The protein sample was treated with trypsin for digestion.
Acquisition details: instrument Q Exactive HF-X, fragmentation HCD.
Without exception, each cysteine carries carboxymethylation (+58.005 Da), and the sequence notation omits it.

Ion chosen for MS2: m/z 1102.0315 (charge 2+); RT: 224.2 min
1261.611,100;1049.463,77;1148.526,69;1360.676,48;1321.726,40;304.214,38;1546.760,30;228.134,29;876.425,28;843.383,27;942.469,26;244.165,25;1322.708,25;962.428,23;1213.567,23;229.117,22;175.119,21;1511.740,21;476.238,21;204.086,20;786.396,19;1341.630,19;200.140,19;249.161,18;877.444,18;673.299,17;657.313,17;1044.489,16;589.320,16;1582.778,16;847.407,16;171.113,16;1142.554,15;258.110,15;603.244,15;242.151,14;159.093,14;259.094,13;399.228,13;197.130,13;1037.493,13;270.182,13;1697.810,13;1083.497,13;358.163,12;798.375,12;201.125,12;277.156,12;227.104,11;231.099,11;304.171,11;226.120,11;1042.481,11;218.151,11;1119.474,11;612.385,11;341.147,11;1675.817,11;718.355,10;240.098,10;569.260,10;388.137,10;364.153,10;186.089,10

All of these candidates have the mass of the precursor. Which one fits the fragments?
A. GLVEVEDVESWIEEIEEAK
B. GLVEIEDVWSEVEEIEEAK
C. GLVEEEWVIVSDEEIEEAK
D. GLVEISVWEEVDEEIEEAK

C; GLVEEEWVIVSDEEIEEAK.

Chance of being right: 0.99
Ion assignments: W immonium at 159.09 | b2 at 171.11 | y2-H2O at 200.14 | y2-NH3 at 201.13 | y2 at 218.15 | internal VE at 229.12 | internal EE-CO at 231.10 | internal EE at 259.09 | b3 at 270.18 | internal VEE at 358.16 | internal EEE at 388.14 | b4 at 399.23 | y4 at 476.24 | y5 at 589.32 | b6 at 657.31 | y6 at 718.36 | b7 at 843.38 | y7 at 847.41 | b8 at 942.47 | y8 at 962.43 | y9 at 1049.46 | y10 at 1148.53 | y11 at 1261.61 | y12 at 1360.68 | y13 at 1546.76 | y14 at 1675.82